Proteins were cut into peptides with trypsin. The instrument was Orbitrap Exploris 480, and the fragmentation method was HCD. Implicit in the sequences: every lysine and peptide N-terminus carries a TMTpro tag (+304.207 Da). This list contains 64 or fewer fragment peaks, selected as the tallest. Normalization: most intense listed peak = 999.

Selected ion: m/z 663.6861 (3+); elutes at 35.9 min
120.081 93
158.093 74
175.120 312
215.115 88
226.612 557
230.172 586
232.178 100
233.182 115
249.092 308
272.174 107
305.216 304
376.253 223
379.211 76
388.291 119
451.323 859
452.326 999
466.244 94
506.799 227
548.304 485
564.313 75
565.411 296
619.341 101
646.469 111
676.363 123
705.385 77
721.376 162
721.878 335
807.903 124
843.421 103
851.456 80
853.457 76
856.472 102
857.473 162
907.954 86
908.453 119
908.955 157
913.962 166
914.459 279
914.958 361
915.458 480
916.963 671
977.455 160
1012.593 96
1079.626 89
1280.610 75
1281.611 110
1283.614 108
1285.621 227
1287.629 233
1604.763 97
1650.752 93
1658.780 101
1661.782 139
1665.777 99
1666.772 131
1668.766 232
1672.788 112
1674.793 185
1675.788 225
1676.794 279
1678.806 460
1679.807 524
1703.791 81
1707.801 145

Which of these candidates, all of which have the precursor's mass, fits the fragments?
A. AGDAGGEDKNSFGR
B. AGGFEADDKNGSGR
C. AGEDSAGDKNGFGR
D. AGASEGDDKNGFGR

A
Matched b and y fragment ions: 13 for A, 3 for B, 4 for C and 4 for D.

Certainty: near certain
Matched peaks: 175.12 y1+; 379.21 y3+; 466.24 y4+; 1012.59 y6+; 506.80 y6++; 564.31 y7++; 721.38 y11++; 376.25 b1+; 548.30 b3+; 619.34 b4+; 676.36 b5+; 977.46 b8+; 705.39 b9++; 158.09 y1-NH3+; 215.12 y2-NH3+; 120.08 immonium F; 305.22 whole tag